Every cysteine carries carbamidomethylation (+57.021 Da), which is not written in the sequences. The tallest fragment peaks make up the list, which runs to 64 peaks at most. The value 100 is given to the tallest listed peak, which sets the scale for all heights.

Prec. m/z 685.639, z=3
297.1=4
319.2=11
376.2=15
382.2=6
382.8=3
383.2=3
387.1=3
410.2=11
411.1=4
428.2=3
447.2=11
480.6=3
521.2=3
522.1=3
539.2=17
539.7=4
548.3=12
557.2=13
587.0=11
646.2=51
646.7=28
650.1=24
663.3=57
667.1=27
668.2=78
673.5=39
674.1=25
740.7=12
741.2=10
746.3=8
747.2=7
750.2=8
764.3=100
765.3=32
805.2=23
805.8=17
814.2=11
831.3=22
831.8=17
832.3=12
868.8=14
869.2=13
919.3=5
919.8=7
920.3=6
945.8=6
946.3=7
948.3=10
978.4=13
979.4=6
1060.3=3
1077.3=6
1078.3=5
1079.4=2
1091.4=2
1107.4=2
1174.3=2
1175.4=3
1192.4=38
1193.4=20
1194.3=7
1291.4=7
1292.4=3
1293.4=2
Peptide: ENALEDEFEDVTDTAGTAK 0.99
Modified residues: none
Elemental formula: C85H131N21O38
Cleavages seen: 12 of 18
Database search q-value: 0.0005
Protein: Transcription initiation factor IIE subunit alpha (TFA1, P36100)
Position in protein: 406-424
Ion assignments: 764.3 [y8], 663.3 [y7], 646.2 [b11^2], 1192.4 [b10], 765.3 [y8+i], 805.2 [b14^2 or y15-18^2], 831.3 [b15-18^2], 1193.4 [b10+i], 539.2 [b5-18 or b9^2], 376.2 [y4], 868.8 [b16^2], 557.2 [b5], 978.4 [y10], 548.3 [y6], 740.7 [y14-18^2], 447.2 [y5], 814.2 [y15^2], 410.2 [b4-18], 319.2 [y3], 948.3 [b8], 750.2 [y14^2], 1291.4 [b11], 1077.3 [b9], 979.4 [y10+i], 919.3 [b17^2], 297.1 [b3-18], 1292.4 [b11+i], 428.2 [b4], 1175.4 [b10-17], 382.8 [y8^2], 1174.3 [b10-18], 1107.4 [y11]

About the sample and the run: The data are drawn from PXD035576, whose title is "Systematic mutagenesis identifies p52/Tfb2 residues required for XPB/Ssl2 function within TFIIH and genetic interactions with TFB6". The sample derives from Saccharomyces cerevisiae. Conditions of this sample: material: Rad3-protein A immunoprecipitate (TFIIH) from whole-cell extract; medium: CSM minus leucine; extract: IgG pull-down, TEV elution, trypsin digest. The protease here was trypsin. MS instrument: Orbitrap Eclipse. Low-resolution MS/MS; allow 0.5 m/z on fragment masses.